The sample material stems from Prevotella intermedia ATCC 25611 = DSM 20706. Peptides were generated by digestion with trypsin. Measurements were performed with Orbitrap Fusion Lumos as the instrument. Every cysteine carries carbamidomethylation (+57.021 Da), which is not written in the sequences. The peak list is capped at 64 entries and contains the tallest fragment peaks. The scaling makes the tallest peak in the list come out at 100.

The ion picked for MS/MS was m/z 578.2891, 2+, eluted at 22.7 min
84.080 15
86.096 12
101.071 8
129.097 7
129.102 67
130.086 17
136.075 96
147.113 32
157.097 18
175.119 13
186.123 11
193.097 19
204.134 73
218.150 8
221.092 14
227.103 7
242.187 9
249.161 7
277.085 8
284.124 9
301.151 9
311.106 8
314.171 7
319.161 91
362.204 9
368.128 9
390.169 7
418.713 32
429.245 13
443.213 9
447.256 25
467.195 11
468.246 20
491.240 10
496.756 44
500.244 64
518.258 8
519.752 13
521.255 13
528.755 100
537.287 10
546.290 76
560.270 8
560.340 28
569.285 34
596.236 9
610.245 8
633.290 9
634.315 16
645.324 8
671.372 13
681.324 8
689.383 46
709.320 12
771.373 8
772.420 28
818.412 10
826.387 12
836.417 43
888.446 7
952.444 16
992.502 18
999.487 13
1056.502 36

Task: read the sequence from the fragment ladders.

The precursor has m/z 578.2891 and charge 2+, which gives a neutral mass of 1154.564 Da.

The y-ion series, read from the C-terminus, with a start of 19.018 (water plus a proton):
y1 147.113: +128.095 = K
y2 204.134: +57.021 = G
y3 319.161: +115.027 = D
y4 447.256: +128.095 = K
y5 560.340: +113.084 = L/I
y6 689.383: +129.043 = E
y7 836.417: +147.034 = M(+15.99)
y8 999.487: +163.070 = Y
y9 1056.502: +57.015 = G
Taking the last y ion from MH+ leaves 99.07 = V

b-ion series, N-terminus onward, starting at 1.007 (a proton):
b(n) 157.097: +156.090 = a mass that would fit R, or G + V
b(n) 467.195: +310.098 = a mass that would fit M(+15.99) + Y
b(n) 596.236: +129.041 = E
b(n) 709.320: +113.084 = L/I
b(n) 952.444: +243.124 = a mass that would fit D + K, or R + S
Gap from the last b ion to MH+ - H2O: 185.12 = a mass that would fit G + K

Answer: the peptide is VGYM(ox)ELKDGK, with calculated mass 1154.564 Da. The mass differences alone cannot distinguish L from I.

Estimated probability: 99%
Ions assigned: 147.113 y1, 204.134 y2, 319.161 y3, 447.256 y4, 560.340 y5, 689.383 y6, 836.417 y7, 418.713 y7(2+), 999.487 y8, 500.244 y8(2+), 1056.502 y9, 528.755 y9(2+), 157.097 b2, 467.195 b4, 596.236 b5, 709.320 b6, 952.444 b8, 130.086 y1-NH3, 186.123 y2-H2O, 301.151 y3-H2O, 429.245 y4-H2O, 671.372 y6-H2O, 772.420 y7-CH4SO, 818.412 y7-H2O, 468.246 y8-CH4SO(2+), 491.240 y8-H2O(2+), 992.502 y9-CH4SO, 496.756 y9-CH4SO(2+), 519.752 y9-H2O(2+), 645.324 b6-CH4SO, 888.446 b8-CH4SO, 129.102 a2, 681.324 a6, 546.290 precursor-CH4SO(2+), 569.285 precursor-H2O(2+), 193.097 internal-GY-CO, 221.092 internal-GY, 242.187 internal-LK, 277.085 internal-M(ox)E, 311.106 internal-YM(ox), 368.128 internal-GYM(ox), 390.169 internal-M(ox)EL, 84.080 K-NH3 immonium, 86.096 L/I immonium, 136.075 Y immonium